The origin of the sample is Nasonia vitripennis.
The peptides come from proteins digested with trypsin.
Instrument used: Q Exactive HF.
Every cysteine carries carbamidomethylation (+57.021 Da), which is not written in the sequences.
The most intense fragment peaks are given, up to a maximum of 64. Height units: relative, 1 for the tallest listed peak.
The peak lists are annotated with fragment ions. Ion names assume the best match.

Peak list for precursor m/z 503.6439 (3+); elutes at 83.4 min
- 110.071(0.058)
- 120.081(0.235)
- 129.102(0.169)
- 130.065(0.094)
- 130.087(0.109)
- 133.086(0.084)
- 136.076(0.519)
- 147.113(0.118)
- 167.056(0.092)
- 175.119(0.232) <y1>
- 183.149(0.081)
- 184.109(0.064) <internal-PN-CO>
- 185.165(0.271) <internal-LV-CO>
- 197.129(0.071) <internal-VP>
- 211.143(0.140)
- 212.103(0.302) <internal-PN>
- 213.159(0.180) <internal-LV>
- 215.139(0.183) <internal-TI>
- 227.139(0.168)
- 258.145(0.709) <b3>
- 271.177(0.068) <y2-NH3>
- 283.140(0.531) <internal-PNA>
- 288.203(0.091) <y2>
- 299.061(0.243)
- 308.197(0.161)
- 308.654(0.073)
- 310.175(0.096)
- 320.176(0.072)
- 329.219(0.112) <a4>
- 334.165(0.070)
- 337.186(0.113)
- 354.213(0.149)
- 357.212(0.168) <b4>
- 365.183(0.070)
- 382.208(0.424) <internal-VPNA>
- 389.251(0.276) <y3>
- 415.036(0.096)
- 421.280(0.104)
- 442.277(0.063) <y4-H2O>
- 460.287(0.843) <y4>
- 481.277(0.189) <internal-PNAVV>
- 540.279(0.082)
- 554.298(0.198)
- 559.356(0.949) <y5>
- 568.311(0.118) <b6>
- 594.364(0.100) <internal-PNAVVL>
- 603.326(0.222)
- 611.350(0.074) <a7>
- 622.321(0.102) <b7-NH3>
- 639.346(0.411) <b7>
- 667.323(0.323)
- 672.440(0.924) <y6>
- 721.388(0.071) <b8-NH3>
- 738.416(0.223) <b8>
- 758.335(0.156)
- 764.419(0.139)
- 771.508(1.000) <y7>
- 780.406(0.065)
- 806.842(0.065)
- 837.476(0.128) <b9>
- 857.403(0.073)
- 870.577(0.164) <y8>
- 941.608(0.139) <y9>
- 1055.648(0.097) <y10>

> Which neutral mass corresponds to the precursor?
1507.910 Da, i.e. (m/z − 1.00728) × 3.

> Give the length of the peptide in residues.
A total of 15 residues.

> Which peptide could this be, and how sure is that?
SGLVPNAVVLVATIR
P(correct): 99%

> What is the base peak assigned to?
The ion y7 accounts for m/z 771.508: the last 7 residues (VLVATIR), charge 1+.

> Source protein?
C-1-tetrahydrofolate synthase, cytoplasmic (A0A7M7QCK2), residues 704 to 718; the same sequence is also encoded elsewhere (other genes: 1).

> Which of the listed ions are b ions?
b3, b4, b6, b7, b8 and b9.